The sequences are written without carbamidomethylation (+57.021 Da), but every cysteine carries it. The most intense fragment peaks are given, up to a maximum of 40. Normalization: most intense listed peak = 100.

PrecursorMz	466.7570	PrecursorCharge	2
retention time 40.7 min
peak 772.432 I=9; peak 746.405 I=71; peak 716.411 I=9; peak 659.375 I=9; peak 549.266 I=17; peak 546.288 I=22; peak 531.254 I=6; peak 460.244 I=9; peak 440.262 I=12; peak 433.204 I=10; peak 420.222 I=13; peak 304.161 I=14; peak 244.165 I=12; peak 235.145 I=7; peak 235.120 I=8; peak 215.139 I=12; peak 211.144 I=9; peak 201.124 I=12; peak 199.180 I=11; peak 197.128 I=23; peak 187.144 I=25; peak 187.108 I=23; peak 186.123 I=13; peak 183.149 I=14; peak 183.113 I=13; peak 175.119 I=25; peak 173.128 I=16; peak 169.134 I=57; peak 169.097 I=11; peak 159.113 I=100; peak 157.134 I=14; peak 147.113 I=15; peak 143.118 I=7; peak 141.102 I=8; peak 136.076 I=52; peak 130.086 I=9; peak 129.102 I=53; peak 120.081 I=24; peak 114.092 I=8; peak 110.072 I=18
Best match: SVSLLEER
Match confidence: almost certain, 99%
Competing matches: nothing close
Precursor error: +2.1 ppm
Matched intensity: 36%
Bond coverage: 6 of 7
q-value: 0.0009
Protein: Carbohydrate sulfotransferase 3 (CHST3, Q7LGC8)
Protein positions: 466-473
Taxon: Homo sapiens
Residues the ladder does not order: S1-V2
Ions assigned: 175.119 is y1+, 304.161 is y2+, 433.204 is y3+, 546.288 is y4+, 659.375 is y5+, 746.405 is y6+, 187.108 is b2+, 169.097 is b2-H2O+, 159.113 is a2+

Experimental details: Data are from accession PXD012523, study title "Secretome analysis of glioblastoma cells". Sample from Homo sapiens. Experimental condition: strain: LN308 glioblastoma cell line; material: conditioned medium (secretome); medium: serum-free DMEM; extract: ethanol-precipitated proteins, tryptic digest. The protein sample was treated with trypsin for digestion. Instrument and fragmentation method: Q Exactive, HCD.